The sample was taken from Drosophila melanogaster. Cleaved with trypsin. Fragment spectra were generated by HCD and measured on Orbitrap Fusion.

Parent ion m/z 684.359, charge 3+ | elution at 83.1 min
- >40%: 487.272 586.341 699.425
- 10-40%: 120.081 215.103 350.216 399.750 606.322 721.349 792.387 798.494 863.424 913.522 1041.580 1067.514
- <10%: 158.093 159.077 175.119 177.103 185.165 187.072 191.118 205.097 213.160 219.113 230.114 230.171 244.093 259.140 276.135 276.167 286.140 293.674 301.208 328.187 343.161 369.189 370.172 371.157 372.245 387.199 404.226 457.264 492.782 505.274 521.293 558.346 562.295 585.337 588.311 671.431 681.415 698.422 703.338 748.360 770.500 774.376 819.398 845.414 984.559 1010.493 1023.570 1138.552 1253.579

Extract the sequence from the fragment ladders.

Since the precursor at m/z 684.359 has charge 3+, its neutral mass is 2050.055 Da.

y series, read from the C-terminus, beginning at water plus a proton (19.018):
y1 175.119: +156.101 = R
y2 276.167: +101.048 = T
y3 404.226: +128.059 = Q
y4 505.274: +101.048 = T
y5 606.322: +101.048 = T
y6 721.349: +115.027 = D
y7 792.387: +71.038 = A
y8 863.424: +71.037 = A
y9 1010.493: +147.069 = F
y10 1067.514: +57.021 = G
y11 1138.552: +71.038 = A
y12 1253.579: +115.027 = D
Last y -> MH+ (whole peptide): 797.48 = unidentified residues

b series (read from the N-terminus; start 1.007, a proton):
b1 301.208: +300.201 = A with the terminal +229.16
b2 372.245: +71.037 = A
b3 487.272: +115.027 = D
b4 586.341: +99.069 = V
b5 699.425: +113.084 = L/I
b6 798.494: +99.069 = V
b7 913.522: +115.028 = D
b8 984.559: +71.037 = A
b9 1041.580: +57.021 = G

Peptide match (tmt)-AADVLVDAGFAADTTQTR; calc. mass 2050.053 Da. The ladders do not distinguish L from I.

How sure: 0.99
Peak assignments: 120.081 is imm F; 158.093 is y1-NH3+; 159.077 is int. AD-CO; 175.119 is y1+; 177.103 is int. GF-CO; 185.165 is int. VL-CO; 187.072 is int. AD; 191.118 is int. FA-CO; 205.097 is int. GF; 213.160 is int. VL; 215.103 is int. DV; 219.113 is int. FA; 230.114 is int. TQ; 230.171 is whole tag; 244.093 is int. DAG; 259.140 is y2-NH3+; 276.135 is int. AGF; 276.167 is y2+; 286.140 is int. ADV; 301.208 is b1+; 328.187 is int. DVL; 343.161 is int. VDAG; 372.245 is b2+; 387.199 is y3-NH3+; 404.226 is y3+; 487.272 is b3+; 505.274 is y4+; 558.346 is a4+; 586.341 is b4+; 588.311 is y5-H2O+; 606.322 is y5+; 671.431 is a5+; 681.415 is b5-H2O+; 699.425 is b5+; 703.338 is y6-H2O+; 721.349 is y6+; 770.500 is a6+; 774.376 is y7-H2O+; 792.387 is y7+; 798.494 is b6+; 845.414 is y8-H2O+; 863.424 is y8+; 913.522 is b7+; 984.559 is b8+; 1010.493 is y9+; 1023.570 is b9-H2O+; 1041.580 is b9+; 1067.514 is y10+; 1138.552 is y11+; 1253.579 is y12+